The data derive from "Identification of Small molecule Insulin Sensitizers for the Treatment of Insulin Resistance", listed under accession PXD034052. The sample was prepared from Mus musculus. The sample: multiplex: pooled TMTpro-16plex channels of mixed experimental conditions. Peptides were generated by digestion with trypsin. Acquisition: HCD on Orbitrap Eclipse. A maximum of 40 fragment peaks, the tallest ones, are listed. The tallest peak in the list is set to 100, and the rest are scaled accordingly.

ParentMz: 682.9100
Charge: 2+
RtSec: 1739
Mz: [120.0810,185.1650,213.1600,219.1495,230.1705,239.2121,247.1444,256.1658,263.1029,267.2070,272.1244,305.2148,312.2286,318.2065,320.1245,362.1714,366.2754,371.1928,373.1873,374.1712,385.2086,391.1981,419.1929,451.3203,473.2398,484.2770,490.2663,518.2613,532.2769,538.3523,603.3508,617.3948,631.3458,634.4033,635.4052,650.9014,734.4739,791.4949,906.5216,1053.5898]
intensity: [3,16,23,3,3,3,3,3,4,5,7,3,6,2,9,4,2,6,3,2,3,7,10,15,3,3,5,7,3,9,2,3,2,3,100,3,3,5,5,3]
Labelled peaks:
y1: 451.3203
y2: 538.3523
y3: 635.4052
y4: 734.4739
y5: 791.4949
y6: 906.5216
y7: 1053.5898
b2: 213.1600
b3: 312.2286
b6: 631.3458
y3-H2O: 617.3948
a2: 185.1650
a6: 603.3508
internal VF-CO: 219.1495
internal VF: 247.1444
internal FD: 263.1029
internal DGV: 272.1244
internal FDG: 320.1245
internal VFD: 362.1714
internal VFDG: 419.1929
Imm-F: 120.0810
cleaved tag: 305.2148
ID: VIVFDGVPSK[+304.2071]
How sure: 99%
Calculated monoisotopic mass: 1363.8036 Da | Mass error: +1.4 ppm | Matched intensity: 79% | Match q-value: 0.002 | Stretches of unproven order: V1-I2